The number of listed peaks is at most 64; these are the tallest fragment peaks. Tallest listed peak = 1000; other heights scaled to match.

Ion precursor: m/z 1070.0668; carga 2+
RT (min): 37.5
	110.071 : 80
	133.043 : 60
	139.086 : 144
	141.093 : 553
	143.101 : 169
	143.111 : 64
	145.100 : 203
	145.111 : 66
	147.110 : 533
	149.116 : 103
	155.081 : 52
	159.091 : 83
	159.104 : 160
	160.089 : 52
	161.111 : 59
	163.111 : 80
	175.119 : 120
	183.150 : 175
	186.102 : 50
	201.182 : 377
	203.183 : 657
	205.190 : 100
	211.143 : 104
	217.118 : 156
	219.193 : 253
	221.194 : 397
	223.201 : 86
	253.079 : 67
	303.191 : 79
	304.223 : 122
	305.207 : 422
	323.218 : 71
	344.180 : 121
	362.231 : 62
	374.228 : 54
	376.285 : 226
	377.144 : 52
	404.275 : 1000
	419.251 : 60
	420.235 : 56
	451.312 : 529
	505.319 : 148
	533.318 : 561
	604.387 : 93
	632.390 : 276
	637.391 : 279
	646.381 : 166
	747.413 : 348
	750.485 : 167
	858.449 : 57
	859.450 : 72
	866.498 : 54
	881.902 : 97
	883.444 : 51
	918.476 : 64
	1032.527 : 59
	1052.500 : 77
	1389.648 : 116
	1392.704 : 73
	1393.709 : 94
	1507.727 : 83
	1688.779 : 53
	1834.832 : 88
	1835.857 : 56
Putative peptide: [iTRAQ8plex]-VEVN[Deamidated]GNNQNDIWK[iTRAQ8plex] (99%)
Mods: an iTRAQ 8-plex tag on the N-terminus, deamidation on N4 and an iTRAQ 8-plex tag on K13
Mass error: -1.3 ppm
Peak annotations:
	110.071 : 80 ?
	133.043 : 60 ?
	139.086 : 144 ?
	141.093 : 553 ?
	143.101 : 169 ?
	143.111 : 64 ?
	145.100 : 203 ?
	145.111 : 66 ?
	147.110 : 533 ?
	149.116 : 103 ?
	155.081 : 52 ?
	159.091 : 83 immonium W
	159.104 : 160 ?
	160.089 : 52 ?
	161.111 : 59 ?
	163.111 : 80 ?
	175.119 : 120 ?
	183.150 : 175 ?
	186.102 : 50 ?
	201.182 : 377 ?
	203.183 : 657 ?
	205.190 : 100 ?
	211.143 : 104 ?
	217.118 : 156 ?
	219.193 : 253 ?
	221.194 : 397 ?
	223.201 : 86 ?
	253.079 : 67 ?
	303.191 : 79 ?
	304.223 : 122 ?
	305.207 : 422 intact tag
	323.218 : 71 ?
	344.180 : 121 ?
	362.231 : 62 ?
	374.228 : 54 ?
	376.285 : 226 a1
	377.144 : 52 ?
	404.275 : 1000 b1
	419.251 : 60 ?
	420.235 : 56 ?
	451.312 : 529 y1
	505.319 : 148 a2
	533.318 : 561 b2
	604.387 : 93 a3
	632.390 : 276 b3
	637.391 : 279 y2
	646.381 : 166 ?
	747.413 : 348 b4
	750.485 : 167 y3
	858.449 : 57 ?
	859.450 : 72 ?
	866.498 : 54 ?
	881.902 : 97 ?
	883.444 : 51 ?
	918.476 : 64 b6
	1032.527 : 59 b7
	1052.500 : 77 ?
	1389.648 : 116 b10
	1392.704 : 73 y9
	1393.709 : 94 y9+i
	1507.727 : 83 y10
	1688.779 : 53 b12
	1834.832 : 88 ?
	1835.857 : 56 ?

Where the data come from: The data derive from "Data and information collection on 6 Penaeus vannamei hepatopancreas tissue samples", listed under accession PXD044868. Taxon: Penaeus vannamei. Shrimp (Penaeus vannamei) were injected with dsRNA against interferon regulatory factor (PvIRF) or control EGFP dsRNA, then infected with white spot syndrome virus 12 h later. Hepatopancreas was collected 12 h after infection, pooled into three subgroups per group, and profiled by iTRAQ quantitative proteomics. Conditions of this sample: material: hepatopancreas; treatment: white spot syndrome virus infection; time: 12 h post infection. The digest was prepared with trypsin. The peptides were measured on Q Exactive HF.